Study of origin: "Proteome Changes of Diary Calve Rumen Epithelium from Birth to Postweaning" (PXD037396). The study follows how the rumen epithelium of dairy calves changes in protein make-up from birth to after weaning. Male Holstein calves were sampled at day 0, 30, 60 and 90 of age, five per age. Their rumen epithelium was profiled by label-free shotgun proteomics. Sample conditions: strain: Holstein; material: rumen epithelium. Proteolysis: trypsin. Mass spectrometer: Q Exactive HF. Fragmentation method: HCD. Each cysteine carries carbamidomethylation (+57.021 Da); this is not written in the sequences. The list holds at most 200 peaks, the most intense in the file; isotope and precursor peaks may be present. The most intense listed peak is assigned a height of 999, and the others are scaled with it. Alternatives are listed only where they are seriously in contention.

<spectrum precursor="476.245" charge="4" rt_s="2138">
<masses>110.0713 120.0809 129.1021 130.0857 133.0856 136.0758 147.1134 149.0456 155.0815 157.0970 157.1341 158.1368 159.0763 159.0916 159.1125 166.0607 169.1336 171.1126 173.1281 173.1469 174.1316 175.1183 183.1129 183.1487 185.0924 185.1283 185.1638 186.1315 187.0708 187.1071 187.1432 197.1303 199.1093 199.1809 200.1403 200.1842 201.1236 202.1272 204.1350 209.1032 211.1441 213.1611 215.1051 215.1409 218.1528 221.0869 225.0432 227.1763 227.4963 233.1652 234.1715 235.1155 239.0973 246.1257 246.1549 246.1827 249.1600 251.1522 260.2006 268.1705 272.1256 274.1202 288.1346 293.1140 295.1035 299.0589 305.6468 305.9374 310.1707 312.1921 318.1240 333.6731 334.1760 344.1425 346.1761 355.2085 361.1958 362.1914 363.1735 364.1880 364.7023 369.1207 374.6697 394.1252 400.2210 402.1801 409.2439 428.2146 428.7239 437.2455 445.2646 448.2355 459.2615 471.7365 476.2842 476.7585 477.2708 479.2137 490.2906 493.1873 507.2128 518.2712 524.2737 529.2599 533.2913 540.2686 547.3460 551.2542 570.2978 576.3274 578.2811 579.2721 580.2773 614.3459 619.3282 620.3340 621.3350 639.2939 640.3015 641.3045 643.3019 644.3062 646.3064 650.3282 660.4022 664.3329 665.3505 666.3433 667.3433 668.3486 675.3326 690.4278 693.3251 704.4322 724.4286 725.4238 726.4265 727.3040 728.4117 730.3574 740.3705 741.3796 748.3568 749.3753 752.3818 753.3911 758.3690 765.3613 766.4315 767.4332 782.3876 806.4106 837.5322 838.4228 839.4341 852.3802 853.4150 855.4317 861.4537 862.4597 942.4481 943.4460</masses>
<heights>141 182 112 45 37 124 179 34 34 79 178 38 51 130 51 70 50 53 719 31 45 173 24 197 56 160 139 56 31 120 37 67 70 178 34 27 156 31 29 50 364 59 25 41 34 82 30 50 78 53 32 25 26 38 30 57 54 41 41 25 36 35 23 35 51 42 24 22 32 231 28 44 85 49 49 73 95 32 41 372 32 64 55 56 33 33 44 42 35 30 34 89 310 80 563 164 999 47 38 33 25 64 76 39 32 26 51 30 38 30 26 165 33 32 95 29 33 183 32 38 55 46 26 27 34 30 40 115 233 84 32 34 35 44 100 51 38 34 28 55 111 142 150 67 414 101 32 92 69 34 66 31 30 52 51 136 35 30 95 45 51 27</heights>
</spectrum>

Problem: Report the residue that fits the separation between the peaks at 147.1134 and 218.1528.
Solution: Gap 71.0394: alanine (A), residue mass 71.0371.

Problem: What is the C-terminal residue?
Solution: The residue is lysine (K).

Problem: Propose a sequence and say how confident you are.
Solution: SPSKENIADVLETYHAK
Probability correct: 0.99

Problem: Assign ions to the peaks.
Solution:
- 110.07: Imm-H
- 129.10: y1-H2O
- 130.09: y1-NH3
- 136.08: Imm-Y
- 147.11: y1
- 157.10: a2
- 185.09: b2
- 200.14: y2-H2O
- 201.12: y2-NH3
- 202.13: y2-NH3 M+1
- 218.15: y2
- 272.13: b3
- 355.21: y3
- 400.22: b4
- 471.74: b9^2
- 518.27: y4
- 529.26: b5
- 619.33: y5
- 620.33: y5 M+1
- 621.34: y11-H2O^2
- 643.30: b6
- 644.31: b6 M+1
- 730.36: y6-H2O
- 748.36: y6
- 861.45: y7
- 862.46: y7 M+1
- 942.45: b9
- 943.45: b9 M+1

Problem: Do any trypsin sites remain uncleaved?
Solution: 1, C-terminal to K4.

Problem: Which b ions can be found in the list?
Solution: b2, b3, b4, b5, b6 and b9.

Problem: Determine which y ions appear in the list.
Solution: y1, y2, y3, y4, y5, y6 and y7.